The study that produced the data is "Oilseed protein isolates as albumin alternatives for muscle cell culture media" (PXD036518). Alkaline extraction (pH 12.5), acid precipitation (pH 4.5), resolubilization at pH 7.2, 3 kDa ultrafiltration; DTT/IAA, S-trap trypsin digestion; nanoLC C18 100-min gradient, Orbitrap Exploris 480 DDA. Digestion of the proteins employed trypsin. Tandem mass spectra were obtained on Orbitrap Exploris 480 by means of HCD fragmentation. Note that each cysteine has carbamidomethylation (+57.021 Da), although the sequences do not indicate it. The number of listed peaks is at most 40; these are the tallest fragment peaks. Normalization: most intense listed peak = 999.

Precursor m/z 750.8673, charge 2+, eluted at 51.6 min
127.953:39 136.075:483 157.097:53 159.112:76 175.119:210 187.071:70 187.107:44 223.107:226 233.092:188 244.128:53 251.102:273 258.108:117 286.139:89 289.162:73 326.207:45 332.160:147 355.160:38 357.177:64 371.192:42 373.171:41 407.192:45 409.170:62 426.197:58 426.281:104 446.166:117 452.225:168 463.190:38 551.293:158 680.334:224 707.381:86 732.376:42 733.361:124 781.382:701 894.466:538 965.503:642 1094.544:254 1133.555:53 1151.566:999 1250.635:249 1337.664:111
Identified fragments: 175.119 -> y(1), 289.162 -> y(2), 452.225 -> y(3), 551.293 -> y(4), 680.334 -> y(5), 781.382 -> y(6), 894.466 -> y(7), 965.503 -> y(8), 1094.544 -> y(9), 1151.566 -> y(10), 1250.635 -> y(11), 1337.664 -> y(12), 251.102 -> b(2), 407.192 -> b(4), 1133.555 -> y(10)-H2O, 233.092 -> b(2)-H2O, 332.160 -> b(3)-H2O, 223.107 -> a(2), 157.097 -> VG internal, 159.112 -> SV-CO internal, 187.071 -> GE internal, 187.107 -> SV internal, 244.128 -> SVG internal, 258.108 -> GEA internal, 286.139 -> VGE internal, 357.177 -> VGEA internal, 371.192 -> GEAL internal, 373.171 -> SVGE internal, 136.075 -> imm. Y
Interpretation: YSVGEALTEVYNR - confident
Modified residues: none | Elemental formula: C66H101N17O23 | Theoretical neutral mass: 1499.7256 Da | Precursor mass error: -3.7 ppm | Intensity explained: 89% | Bond coverage: 12 of 12 | Residues whose order the peaks leave open: none